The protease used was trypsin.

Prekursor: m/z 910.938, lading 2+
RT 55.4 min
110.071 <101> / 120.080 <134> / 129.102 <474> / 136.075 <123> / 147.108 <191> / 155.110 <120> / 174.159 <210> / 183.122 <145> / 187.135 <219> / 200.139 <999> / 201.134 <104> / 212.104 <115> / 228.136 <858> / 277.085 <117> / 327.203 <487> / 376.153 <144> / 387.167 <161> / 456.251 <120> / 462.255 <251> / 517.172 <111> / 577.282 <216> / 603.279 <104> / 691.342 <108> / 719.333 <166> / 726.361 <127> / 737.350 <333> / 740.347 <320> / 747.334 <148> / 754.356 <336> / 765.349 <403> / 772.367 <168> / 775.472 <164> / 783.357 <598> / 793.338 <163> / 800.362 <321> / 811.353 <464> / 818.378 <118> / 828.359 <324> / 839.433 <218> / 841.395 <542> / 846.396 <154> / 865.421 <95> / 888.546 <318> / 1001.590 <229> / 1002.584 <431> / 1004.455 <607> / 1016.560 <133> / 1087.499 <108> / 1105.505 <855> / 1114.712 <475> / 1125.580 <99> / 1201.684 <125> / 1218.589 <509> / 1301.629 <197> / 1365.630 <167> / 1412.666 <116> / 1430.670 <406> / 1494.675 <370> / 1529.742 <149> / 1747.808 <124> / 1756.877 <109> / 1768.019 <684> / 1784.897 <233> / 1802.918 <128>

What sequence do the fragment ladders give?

For precursor m/z 910.938 and charge 2+: neutral mass 1819.861 Da.

y series read C-terminus first; origin at water plus a proton (19.018):
y? 462.255: +443.237 = residues not identified by this step
y? 577.282: +115.027 = D
y? 740.347: +163.065 = Y
y? 841.395: +101.048 = T
y? 1004.455: +163.060 = Y
y? 1105.505: +101.050 = T
y? 1218.589: +113.084 = L/I
y? 1365.630: +147.041 = M(+15.99)
y? 1494.675: +129.045 = E
Intact peptide (MH+) less the final y ion: 326.19 = residues not identified by this step

b series, N-terminal residue first, counted from a proton (1.007):
b2 228.136: +227.129 = a gap that may be A + R, or L/I + N, or Q + V (this step gives no order)
b3 327.203: +99.067 = V
b4 456.251: +129.048 = E
b5 603.279: +147.028 = M(+15.99)

Reading, N- to C-terminus: {227.129}VEM[+15.9949]LTYTYD{443.237} (unresolved stretches are given as masses). Leu and Ile weigh the same, so both are written L.

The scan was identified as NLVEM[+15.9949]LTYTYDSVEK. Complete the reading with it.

227.129 = NL (calculated 227.127)
443.237 = SVEK (calculated 443.238)
The whole peptide comes to 1819.855 Da, against 1819.861 measured.

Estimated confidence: 0.99
Fragment ions: y(4) at 462.26, y(5) at 577.28, y(6) at 740.35, y(7) at 841.40, y(8) at 1004.46, y(9) at 1105.51, y(10) at 1218.59, y(11) at 1365.63, y(12) at 1494.68, b(2) at 228.14, b(3) at 327.20, b(4) at 456.25, b(5) at 603.28, y(1)-H2O at 129.10, y(9)-H2O at 1087.50, y(11)-CH4SO at 1301.63, y(12)-CH4SO at 1430.67, y(13)-CH4SO at 1529.74, a(2) at 200.14, internal VEM[+15.9949] at 376.15, Y immonium at 136.08